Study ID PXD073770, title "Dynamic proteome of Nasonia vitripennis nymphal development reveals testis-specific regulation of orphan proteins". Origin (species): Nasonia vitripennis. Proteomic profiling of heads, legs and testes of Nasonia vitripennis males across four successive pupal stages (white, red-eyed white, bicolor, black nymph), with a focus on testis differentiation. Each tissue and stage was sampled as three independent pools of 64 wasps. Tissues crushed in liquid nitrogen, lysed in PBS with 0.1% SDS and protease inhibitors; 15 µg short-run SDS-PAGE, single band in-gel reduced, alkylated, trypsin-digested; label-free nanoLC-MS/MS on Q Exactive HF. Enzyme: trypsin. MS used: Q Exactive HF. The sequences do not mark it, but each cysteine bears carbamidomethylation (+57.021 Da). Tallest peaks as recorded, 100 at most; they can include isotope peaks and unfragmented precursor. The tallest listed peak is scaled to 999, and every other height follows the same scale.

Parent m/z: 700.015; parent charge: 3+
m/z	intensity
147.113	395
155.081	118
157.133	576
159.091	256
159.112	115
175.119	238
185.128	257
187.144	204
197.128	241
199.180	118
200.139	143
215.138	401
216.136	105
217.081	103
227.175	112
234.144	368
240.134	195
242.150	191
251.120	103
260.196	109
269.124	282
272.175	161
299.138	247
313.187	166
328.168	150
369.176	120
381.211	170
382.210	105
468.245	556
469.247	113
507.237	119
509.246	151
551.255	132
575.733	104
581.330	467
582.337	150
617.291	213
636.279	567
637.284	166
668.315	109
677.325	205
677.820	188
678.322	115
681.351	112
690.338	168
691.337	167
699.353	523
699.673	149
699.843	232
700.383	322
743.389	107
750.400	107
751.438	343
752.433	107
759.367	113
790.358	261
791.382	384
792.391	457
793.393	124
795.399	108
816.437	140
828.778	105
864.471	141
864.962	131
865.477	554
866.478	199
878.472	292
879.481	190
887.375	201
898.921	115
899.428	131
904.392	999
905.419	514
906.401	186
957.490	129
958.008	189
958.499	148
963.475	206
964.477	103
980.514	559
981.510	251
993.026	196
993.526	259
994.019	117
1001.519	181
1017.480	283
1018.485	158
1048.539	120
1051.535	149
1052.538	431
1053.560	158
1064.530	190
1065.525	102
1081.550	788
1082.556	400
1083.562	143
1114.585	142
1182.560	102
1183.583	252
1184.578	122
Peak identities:
y1 +K: 147.113
y2 +S: 234.144
y3 +F: 381.211
y4 +S: 468.245
y5 +L: 581.330
y7 +GL: 751.438
y8 +N: 865.477
y9 +D: 980.514
y10 +T: 1081.550
b2 +KA: 200.139
b4 +FC: 507.237
b5 +E: 636.279
b7 +PG: 790.358
b8 +N: 904.392
b9 +I: 1017.480
b9(2+): 509.246
b11(2+) +TD: 617.291
b14(2+) +NGL: 759.367
y2-H2O: 216.136
y9-NH3: 963.475
y10-NH3: 1064.530
b8-NH3: 887.375
b10-NH3(2+): 551.255
internal PG: 155.081
internal IT-CO: 187.144
internal IT-H2O: 197.128
internal LL-CO: 199.180
internal IT: 215.138
internal TD: 217.081
internal LL: 227.175
internal PGN: 269.124
internal PGNI: 382.210
y4 13C: 469.247
y5 13C: 582.337
b5 13C: 637.284
y8 13C: 866.478
y9-NH3 13C: 964.477
y9 13C: 981.510
b9 13C: 1018.485
y10-NH3 13C: 1065.525
y10 13C: 1082.556
y10 13C2: 1083.562
Peptide candidates:
1. KAFCEPGNITDNGLLSFSK, probability 99%
Chemical formula: C92H144N24O30S
Theoretical neutral mass: 2097.0201 Da
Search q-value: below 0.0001
Neutral mass: 2097.023 Da
Residues whose order the peaks leave open: K1-A2, F3-C4, P6-G7, G13-L14